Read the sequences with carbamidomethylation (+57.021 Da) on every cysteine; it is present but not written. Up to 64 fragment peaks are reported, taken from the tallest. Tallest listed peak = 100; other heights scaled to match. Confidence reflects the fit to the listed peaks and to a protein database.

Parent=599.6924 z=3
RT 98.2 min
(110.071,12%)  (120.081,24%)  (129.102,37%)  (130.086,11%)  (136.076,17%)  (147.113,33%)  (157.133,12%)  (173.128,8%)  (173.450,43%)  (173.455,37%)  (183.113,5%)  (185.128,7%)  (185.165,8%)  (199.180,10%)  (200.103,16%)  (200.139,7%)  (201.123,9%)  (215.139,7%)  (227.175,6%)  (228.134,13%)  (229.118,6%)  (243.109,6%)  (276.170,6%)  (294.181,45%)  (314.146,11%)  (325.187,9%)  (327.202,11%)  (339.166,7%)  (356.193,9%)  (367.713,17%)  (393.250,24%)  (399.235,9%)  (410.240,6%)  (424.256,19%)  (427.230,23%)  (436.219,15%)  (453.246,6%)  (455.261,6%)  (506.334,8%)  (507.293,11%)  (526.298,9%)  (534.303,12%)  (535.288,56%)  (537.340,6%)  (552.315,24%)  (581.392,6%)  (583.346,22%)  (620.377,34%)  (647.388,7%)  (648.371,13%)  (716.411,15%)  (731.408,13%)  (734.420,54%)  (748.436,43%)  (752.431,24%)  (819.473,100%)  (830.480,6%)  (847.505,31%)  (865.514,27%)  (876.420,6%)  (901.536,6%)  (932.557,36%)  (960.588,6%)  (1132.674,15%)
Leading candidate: QPLNVLSLLAQNIVFK
Posterior probability: 99%
Modifications: none
Chemical formula: C84H141N21O22
Theoretical neutral mass: 1796.0560 Da
Error: -0.4 ppm
Bonds covered: 12 of 15
Assignments:
147.113  y1
294.181  y2
393.250  y3
506.334  y4
620.377  y5
748.436  y6
819.473  y7
410.240  y7++
932.557  y8
1132.674  y10
453.246  b4
552.315  b5
752.431  b7
865.514  b8
129.102  y1-H2O
130.086  y1-NH3
276.170  y2-H2O
731.408  y6-NH3
436.219  b4-NH3
534.303  b5-H2O
535.288  b5-NH3
647.388  b6-H2O
648.371  b6-NH3
734.420  b7-H2O
847.505  b8-H2O
960.588  b9-H2O
157.133  internal-LA-CO
173.128  internal-LS-CO
183.113  internal-LS-H2O
185.128  internal-LA
199.180  internal-LL-CO
200.103  internal-AQ
200.139  internal-LN-CO
201.123  internal-LS
227.175  internal-LL
228.134  internal-LN
243.109  internal-QN
314.146  internal-AQN
325.187  internal-PLN
327.202  internal-LNV
356.193  internal-QNI
424.256  internal-PLNV
427.230  internal-LAQN
455.261  internal-QNIV
537.340  internal-PLNVL
120.081  immonium F

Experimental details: Species listed for the study: Sulfurospirillum multivorans and Sulfurospirillum cavolei NBRC 109482. Proteolysis was carried out with trypsin. Precursors were fragmented using HCD; instrument: Orbitrap Fusion.